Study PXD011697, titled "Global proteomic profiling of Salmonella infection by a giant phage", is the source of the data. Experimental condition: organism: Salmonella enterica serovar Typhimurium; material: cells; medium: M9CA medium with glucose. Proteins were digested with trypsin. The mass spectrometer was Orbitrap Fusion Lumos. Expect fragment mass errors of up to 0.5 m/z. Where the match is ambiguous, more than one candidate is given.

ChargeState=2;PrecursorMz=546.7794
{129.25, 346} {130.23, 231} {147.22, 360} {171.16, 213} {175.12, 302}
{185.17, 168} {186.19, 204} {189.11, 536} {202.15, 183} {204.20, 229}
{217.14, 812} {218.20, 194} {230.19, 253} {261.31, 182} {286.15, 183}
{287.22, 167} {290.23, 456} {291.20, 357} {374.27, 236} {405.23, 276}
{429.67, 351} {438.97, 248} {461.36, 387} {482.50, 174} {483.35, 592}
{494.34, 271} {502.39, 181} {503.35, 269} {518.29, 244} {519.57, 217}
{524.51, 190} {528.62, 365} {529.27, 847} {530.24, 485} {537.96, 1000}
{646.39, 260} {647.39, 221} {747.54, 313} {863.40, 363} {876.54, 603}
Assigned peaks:
mz,ion
147.22,y1+ +K
204.20,y2+ +G
461.36,y5+ +GLS
646.39,y6+ +K(+57.02)
747.54,y7+ +T
374.27,y7++
876.54,y8+ +E
438.97,y8++
503.35,y9++ +E
217.14,b2+ +SE
129.25,y1-H2O+
186.19,y2-H2O+
494.34,y9-H2O++
189.11,a2+
537.96,precursor-H2O++
Hits: {"SEETK(+57.02)GLSGK": "leaning"}
Neutral mass: 1091.544 Da